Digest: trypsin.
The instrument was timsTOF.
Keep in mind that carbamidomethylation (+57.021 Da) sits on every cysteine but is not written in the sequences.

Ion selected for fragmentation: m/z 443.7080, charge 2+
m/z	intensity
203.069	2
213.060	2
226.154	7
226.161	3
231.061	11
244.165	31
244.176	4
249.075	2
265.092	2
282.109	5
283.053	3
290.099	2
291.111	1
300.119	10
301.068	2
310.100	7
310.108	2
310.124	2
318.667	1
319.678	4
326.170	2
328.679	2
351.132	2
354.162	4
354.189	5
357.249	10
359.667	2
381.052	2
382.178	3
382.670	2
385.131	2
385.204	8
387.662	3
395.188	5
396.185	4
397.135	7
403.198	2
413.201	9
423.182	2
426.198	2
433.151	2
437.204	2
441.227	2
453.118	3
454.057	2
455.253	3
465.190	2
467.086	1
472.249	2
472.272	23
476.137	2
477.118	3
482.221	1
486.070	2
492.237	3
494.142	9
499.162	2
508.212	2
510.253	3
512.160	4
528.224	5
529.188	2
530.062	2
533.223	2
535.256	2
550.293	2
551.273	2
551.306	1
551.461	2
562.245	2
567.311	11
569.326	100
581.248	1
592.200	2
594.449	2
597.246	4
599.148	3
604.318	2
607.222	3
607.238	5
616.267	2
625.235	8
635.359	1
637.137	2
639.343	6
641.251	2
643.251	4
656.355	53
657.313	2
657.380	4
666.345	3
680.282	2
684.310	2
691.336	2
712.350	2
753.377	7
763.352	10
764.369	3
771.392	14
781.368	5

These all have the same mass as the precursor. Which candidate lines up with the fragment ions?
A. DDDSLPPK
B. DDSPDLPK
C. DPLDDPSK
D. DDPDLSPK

Candidate B. Ion types: b and y; matched: 6 for A, 9 for B, 2 for C and 6 for D.

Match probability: 99%
Peak identities: 569.33 is y(5) | 656.36 is y(6) | 244.17 is y(2) | 472.27 is y(4) | 771.39 is y(7) | 231.06 is b(2) | 357.25 is y(3) | 300.12 is int(DSP) | 413.20 is int(SPDL) | 625.24 is b(6)-H2O | 397.14 is b(4)-H2O | 753.38 is y(7)-H2O | 226.15 is y(2)-H2O | 639.34 is y(6)-NH3 | 282.11 is int(DSP-H2O) | 319.68 is y(6)-H2O++ | 512.16 is b(5)-H2O | 643.25 is b(6) | 455.25 is y(4)-NH3 | 328.68 is y(6)++ | 326.17 is int(PDL) | 203.07 is a(2) | 290.10 is a(3) | 551.31 is y(5)-H2O